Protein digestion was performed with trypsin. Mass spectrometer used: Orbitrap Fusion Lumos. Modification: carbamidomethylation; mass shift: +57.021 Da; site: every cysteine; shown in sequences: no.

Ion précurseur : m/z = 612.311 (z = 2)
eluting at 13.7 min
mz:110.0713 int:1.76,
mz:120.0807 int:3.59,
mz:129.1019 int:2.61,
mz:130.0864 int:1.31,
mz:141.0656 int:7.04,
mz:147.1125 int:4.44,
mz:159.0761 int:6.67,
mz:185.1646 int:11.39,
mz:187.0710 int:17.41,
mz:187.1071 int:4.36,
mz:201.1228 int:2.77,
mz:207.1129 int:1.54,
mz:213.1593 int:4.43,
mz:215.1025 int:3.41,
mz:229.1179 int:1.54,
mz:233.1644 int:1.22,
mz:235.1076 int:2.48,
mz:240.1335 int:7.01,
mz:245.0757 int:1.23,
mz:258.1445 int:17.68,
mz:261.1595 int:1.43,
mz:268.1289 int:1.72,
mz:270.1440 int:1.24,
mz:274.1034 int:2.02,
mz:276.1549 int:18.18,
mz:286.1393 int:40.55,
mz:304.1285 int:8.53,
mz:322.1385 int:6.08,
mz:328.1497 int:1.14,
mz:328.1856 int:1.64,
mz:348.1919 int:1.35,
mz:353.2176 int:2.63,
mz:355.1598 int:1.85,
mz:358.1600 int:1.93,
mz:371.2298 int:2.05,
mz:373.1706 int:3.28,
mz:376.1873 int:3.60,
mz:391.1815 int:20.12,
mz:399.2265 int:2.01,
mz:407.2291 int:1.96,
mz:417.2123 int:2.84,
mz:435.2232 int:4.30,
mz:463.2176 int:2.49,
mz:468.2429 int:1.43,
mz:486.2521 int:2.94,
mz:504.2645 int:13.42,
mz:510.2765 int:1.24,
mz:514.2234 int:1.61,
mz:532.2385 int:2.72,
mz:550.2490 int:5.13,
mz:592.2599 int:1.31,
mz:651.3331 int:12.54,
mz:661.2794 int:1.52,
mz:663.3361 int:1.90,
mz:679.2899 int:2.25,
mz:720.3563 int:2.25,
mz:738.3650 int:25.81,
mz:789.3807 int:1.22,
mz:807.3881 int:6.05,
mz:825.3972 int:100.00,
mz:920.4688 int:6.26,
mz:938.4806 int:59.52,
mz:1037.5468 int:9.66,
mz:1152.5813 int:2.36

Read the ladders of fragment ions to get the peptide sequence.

Precursor at m/z 612.311 and 2+, hence neutral mass 1222.607 Da.

From the C-terminus, the y series, with water plus one proton (19.018) as its origin:
y1 147.1125: +128.0947 = K
y2 276.1549: +129.0424 = E
y3 391.1815: +115.0266 = D
y4 504.2645: +113.0830 = L/I
y5 651.3331: +147.0686 = F
y6 738.3650: +87.0319 = S
y7 825.3972: +87.0322 = S
y8 938.4806: +113.0834 = L/I
y9 1037.5468: +99.0662 = V
y10 1152.5813: +115.0345 = D
Final y -> MH+: 71.03 = A

With a proton (1.007) as the starting point, the b ladder from the N-terminus reads:
b? 187.0710: +186.0637 = a gap, perhaps W, or A + D, or E + G
b? 286.1393: +99.0683 = V
b? 399.2265: +113.0872 = L/I
b? 486.2521: +87.0256 = S
b? 720.3563: +234.1042 = a gap, perhaps A + Y, or F + S, or H + P

Matched to ADVLSSFLDEK, 1222.608 Da calc. The steps do not tell L from I, so the letters chosen there are not shown by the ladders.

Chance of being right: 0.99
Explained peaks: imm(F) = 120.0807, y1-H2O = 129.1019, y1-NH3 = 130.0864, y1 = 147.1125, a2 = 159.0761, int VL-CO = 185.1646, b2 = 187.0710, int DV-CO = 187.1071, int LS = 201.1228, int SF-CO = 207.1129, int VL = 213.1593, int DV = 215.1025, int LD = 229.1179, int FL-CO = 233.1644, int SF = 235.1076, int DE = 245.0757, a3 = 258.1445, int FL = 261.1595, b3-H2O = 268.1289, y2 = 276.1549, b3 = 286.1393, int SSF-H2O = 304.1285, int SSF = 322.1385, int DVL = 328.1856, int SFL = 348.1919, int LDE = 358.1600, a4 = 371.2298, y3-H2O = 373.1706, int FLD = 376.1873, y3 = 391.1815, b4 = 399.2265, int LSSF = 435.2232, int SFLD = 463.2176, b5-H2O = 468.2429, b5 = 486.2521, y4 = 504.2645, y9-H2O++ = 510.2765, y5 = 651.3331, b7 = 720.3563, y6 = 738.3650, y7-H2O = 807.3881, y7 = 825.3972, y8-H2O = 920.4688, y8 = 938.4806, y9 = 1037.5468, y10 = 1152.5813